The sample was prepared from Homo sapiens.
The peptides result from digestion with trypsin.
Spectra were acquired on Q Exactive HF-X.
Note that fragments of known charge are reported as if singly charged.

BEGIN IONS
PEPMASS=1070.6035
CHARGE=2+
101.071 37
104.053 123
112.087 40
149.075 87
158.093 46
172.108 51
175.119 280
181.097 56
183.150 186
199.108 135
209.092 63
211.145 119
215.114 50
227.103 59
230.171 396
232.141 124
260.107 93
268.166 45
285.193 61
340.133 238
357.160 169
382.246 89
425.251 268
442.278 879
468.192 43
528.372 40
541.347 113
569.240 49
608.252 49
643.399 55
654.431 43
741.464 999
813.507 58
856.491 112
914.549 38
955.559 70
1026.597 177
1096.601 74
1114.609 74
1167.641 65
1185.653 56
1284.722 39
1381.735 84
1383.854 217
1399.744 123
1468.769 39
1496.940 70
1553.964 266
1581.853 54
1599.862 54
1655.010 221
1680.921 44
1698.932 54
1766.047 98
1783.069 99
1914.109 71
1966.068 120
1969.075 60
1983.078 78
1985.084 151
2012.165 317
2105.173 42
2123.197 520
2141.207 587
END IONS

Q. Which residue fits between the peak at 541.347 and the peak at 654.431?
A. Spacing 113.084 -> leucine or isoleucine (L/I), residue mass 113.084.

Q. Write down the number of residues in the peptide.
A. Its length is 18 residues.

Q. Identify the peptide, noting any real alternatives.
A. EPMQTGIK[+229.1629]AVDSLVPIGR
Assignment confidence: very strong

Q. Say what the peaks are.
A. y1 = 175.119 | y2 = 232.141 | y4 = 442.278 | y5 = 541.347 | y6 = 654.431 | y7 = 741.464 | y8 = 856.491 | y9 = 955.559 | y10 = 1026.597 | y11 = 1383.854 | y12 = 1496.940 | y13 = 1553.964 | y14 = 1655.010 | y15 = 1783.069 | y16 = 1914.109 | b2 = 227.103 | b8 = 1114.609 | b9 = 1185.653 | b10 = 1284.722 | b11 = 1399.744 | b13 = 1599.862 | b14 = 1698.932 | y1-NH3 = 158.093 | y2-NH3 = 215.114 | y4-NH3 = 425.251 | y15-NH3 = 1766.047 | b2-H2O = 209.092 | b3-H2O = 340.133 | b4-H2O = 468.192 | b5-H2O = 569.240 | b8-H2O = 1096.601 | b9-H2O = 1167.641 | b11-H2O = 1381.735 | b12-H2O = 1468.769 | b13-H2O = 1581.853 | b14-H2O = 1680.921 | a2 = 199.108 | int(PI-CO) = 183.150 | int(PI) = 211.145 | int(MQ) = 260.107 | int(PIG) = 268.166 | int(PMQ) = 357.160 | int(GIK[+229.1629]) = 528.372 | int(K[+229.1629]AVD) = 643.399 | imm(Q) = 101.071 | imm(M) = 104.053 | imm(R-NH3) = 112.087 | tag ion = 230.171

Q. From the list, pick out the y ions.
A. y1, y2, y4, y5, y6, y7, y8, y9, y10, y11, y12, y13, y14, y15 and y16.

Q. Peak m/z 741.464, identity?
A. The signal at m/z 741.464 is annotated y7: the last 7 residues (SLVPIGR), charge 1+.

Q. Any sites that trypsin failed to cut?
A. Missed cleavages: 1; C-terminal to K8.